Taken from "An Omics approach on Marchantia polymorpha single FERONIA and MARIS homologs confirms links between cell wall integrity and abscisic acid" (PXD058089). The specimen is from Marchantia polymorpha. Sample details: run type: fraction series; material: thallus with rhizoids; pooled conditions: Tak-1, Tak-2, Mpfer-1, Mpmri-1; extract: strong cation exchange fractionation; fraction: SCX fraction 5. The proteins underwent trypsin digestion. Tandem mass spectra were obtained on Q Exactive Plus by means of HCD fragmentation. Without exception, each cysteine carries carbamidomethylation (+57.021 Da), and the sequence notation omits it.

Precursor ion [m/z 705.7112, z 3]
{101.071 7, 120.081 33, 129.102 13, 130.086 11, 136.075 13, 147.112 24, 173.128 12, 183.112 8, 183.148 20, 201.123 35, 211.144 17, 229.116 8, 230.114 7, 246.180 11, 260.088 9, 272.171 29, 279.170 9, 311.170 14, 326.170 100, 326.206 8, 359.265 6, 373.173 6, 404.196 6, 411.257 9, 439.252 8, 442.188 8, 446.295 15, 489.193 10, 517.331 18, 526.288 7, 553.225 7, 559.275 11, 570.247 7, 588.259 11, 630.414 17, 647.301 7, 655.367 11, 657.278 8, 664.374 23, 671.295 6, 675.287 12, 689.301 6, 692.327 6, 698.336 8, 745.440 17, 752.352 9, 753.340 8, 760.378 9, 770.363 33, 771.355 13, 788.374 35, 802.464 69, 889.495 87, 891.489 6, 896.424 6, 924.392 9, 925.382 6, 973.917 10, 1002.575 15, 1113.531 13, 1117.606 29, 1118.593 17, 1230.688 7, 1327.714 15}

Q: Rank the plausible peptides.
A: VTQSGDSLPLDLSGDIASLVK
Est. probability: 99%

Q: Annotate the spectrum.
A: 101.071 is Q immonium; 129.102 is y1-H2O+; 130.086 is y1-NH3+; 147.112 is y1+; 173.128 is a2+; 183.112 is b2-H2O+; 183.148 is internal LP-CO; 201.123 is b2+; 211.144 is internal LP; 229.116 is internal LD; 230.114 is internal TQ; 246.180 is y2+; 260.088 is internal SGD; 311.170 is b3-H2O+; 326.170 is internal PLD; 359.265 is y3+; 373.173 is internal GDSL; 411.257 is internal SLPL; 439.252 is internal LPLD; 446.295 is y4+; 517.331 is y5+; 526.288 is internal PLDLS; 570.247 is b6-H2O+; 588.259 is b6+; 630.414 is y6+; 647.301 is a7+; 655.367 is y13-H2O++; 657.278 is b7-H2O+; 664.374 is y13++; 675.287 is b7+; 745.440 is y7+; 760.378 is a8+; 770.363 is b8-H2O+; 771.355 is b8-NH3+; 788.374 is b8+; 802.464 is y8+; 889.495 is y9+; 1002.575 is y10+; 1113.531 is b11+; 1117.606 is y11+; 1230.688 is y12+

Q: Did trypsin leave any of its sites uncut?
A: Count: 0.

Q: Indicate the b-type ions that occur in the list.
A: b2, b6, b7, b8 and b11.

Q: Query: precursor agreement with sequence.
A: The calculated m/z is 705.7108, so the error is +0.5 ppm.